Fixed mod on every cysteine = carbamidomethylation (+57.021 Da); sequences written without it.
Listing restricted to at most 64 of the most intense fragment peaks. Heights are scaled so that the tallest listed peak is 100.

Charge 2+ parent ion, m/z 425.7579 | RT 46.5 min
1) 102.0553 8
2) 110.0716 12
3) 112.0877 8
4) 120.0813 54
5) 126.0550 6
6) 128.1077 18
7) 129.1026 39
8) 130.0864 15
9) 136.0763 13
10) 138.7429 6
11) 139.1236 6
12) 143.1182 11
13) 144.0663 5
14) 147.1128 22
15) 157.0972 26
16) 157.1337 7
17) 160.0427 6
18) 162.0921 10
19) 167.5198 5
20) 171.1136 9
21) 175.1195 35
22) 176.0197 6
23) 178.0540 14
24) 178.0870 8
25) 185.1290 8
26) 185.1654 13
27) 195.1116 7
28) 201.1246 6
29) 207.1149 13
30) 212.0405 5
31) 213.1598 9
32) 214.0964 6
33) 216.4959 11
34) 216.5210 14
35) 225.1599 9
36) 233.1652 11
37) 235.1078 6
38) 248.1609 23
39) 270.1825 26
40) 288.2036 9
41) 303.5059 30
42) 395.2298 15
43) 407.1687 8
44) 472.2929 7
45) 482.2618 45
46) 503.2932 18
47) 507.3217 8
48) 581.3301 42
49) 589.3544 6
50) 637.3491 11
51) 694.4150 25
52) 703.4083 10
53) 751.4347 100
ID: VGLVSFTK
How sure: 99%
Mass error: +6.2 ppm; Share of listed intensity explained: 58%; Bonds covered: 7 of 7; Measured neutral mass: 849.501 Da; Residues whose order the peaks leave open: none
Peak assignments: 751.43: y7, 120.08: imm F, 482.26: y4, 581.33: y5, 129.10: a2, 270.18: b3, 157.10: b2, 694.42: y6, 248.16: y2, 147.11: y1, 130.09: y1-NH3, 395.23: y3, 185.17: int. LV-CO, 207.11: int. SF-CO, 143.12: int. GL-CO, 171.11: int. GL, 213.16: int. LV, 235.11: int. SF

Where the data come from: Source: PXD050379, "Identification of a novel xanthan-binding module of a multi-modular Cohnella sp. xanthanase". The sample was taken from Cohnella sp. Sample conditions: strain: 56 VKM B-36720; genome: JAZDQE000000000; material: culture supernatant (secretome); extract: in-gel tryptic digest. Protease for the digest: trypsin. Spectra were acquired by HCD fragmentation; the instrument was Q Exactive HF.